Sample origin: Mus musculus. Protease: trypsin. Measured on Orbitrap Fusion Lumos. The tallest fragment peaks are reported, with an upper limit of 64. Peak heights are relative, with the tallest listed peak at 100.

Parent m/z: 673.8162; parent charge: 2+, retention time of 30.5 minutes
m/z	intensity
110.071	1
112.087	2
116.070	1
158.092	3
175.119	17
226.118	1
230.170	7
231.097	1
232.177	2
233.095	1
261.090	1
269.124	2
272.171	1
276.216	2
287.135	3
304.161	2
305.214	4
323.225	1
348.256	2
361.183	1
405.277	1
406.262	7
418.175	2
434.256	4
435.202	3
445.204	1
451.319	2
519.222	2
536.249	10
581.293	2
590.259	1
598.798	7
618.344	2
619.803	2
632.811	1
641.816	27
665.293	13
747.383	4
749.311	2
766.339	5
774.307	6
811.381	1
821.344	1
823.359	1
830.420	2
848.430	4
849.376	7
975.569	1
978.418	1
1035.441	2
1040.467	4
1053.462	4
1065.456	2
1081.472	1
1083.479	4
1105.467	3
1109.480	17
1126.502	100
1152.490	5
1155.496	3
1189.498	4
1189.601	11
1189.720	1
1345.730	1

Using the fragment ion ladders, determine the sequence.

The precursor at m/z 673.8162 with charge 2+ has a neutral mass of 1345.618 Da.

The y series goes from the C-terminus, and its starting value is water plus a proton (19.018):
y1 175.119: +156.101 = R
y2 304.161: +129.042 = E
y3 435.202: +131.041 = M
y4 536.249: +101.047 = T
y5 665.293: +129.044 = E
y6 766.339: +101.046 = T
Gap between the last y ion and the whole peptide (MH+): 580.29 = a gap that could be E + M(+15.99), after taking off the terminal +304.21

b series, N-terminal residue first, counted from a proton (1.007):
b1 434.256: +433.249 = E with the terminal +304.21
b2 581.293: +147.037 = M(+15.99)
b4 811.381: +230.088 = a gap that could be E + T

[+304.2071]-EM[+15.9949]TETMER matches; calculated mass 1345.618 Da.

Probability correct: 0.99
Ion assignments: 112.087 imm R-NH3; 158.092 y1-NH3; 175.119 y1; 287.135 y2-NH3; 304.161 y2; 305.214 intact tag; 406.262 a1; 418.175 y3-NH3; 434.256 b1; 435.202 y3; 519.222 y4-NH3; 536.249 y4; 581.293 b2; 618.344 b3-CH4SO; 641.816 precursor-CH4SO++; 665.293 y5; 747.383 b4-CH4SO; 749.311 y6-NH3; 766.339 y6; 811.381 b4; 848.430 b5-CH4SO; 849.376 y7-CH4SO